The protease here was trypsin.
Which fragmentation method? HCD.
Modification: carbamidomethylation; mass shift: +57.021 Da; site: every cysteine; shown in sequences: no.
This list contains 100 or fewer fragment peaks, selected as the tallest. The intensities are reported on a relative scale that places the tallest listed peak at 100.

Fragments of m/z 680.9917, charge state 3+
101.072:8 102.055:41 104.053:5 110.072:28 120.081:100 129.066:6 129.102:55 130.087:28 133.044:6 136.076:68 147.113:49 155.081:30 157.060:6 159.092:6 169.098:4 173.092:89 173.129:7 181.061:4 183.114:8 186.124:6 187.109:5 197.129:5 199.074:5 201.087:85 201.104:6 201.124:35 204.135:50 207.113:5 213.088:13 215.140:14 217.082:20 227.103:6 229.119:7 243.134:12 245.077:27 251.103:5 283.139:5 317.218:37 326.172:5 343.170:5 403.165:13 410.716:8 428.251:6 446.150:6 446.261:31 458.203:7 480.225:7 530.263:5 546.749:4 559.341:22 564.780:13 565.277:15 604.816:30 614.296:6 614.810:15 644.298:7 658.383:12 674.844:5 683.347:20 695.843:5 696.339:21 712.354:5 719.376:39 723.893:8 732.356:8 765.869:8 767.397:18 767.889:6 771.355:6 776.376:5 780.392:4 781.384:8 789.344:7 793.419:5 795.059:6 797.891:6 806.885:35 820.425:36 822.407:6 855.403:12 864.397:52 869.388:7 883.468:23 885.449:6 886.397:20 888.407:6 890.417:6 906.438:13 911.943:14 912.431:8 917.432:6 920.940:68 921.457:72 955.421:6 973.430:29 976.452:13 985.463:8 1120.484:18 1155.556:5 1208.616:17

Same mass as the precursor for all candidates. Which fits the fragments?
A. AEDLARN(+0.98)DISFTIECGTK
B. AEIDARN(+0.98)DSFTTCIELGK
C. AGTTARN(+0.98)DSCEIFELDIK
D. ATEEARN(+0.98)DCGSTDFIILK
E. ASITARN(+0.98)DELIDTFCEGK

Option: B; peptide: AEIDARN(+0.98)DSFTTCIELGK. How many b and y ions match? 8 for A, 18 for B, 4 for C, 4 for D and 4 for E.

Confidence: high, 99%
Ion assignments: Imm-E (102.055), Imm-F (120.081), y1-H2O+ (129.102), y1-NH3+ (130.087), Imm-C(cam) (133.044), y1+ (147.113), a2+ (173.092), y2-H2O+ (186.124), y2-NH3+ (187.109), b2+ (201.087), int(ID-CO) (201.124), y2+ (204.135), int(EI-CO) (215.140), int(ID) (229.119), int(EI) (243.134), y3+ (317.218), int(DAR) (343.170), int(CIE) (403.165), y7++ (410.716), y4-H2O+ (428.251), y4+ (446.261), y5+ (559.341), y16+++ (614.296), y6+ (719.376), b7+ (771.355), b14-H2O++ (789.344), y14++ (806.885), y7+ (820.425), y15-H2O++ (855.403), y15++ (864.397), b8+ (886.397), y16-H2O++ (911.943), y16-NH3++ (912.431), y16++ (920.940), b9-H2O+ (955.421), b9+ (973.430), y17-H2O++ (976.452), y17++ (985.463), b10+ (1120.484), y10+ (1155.556)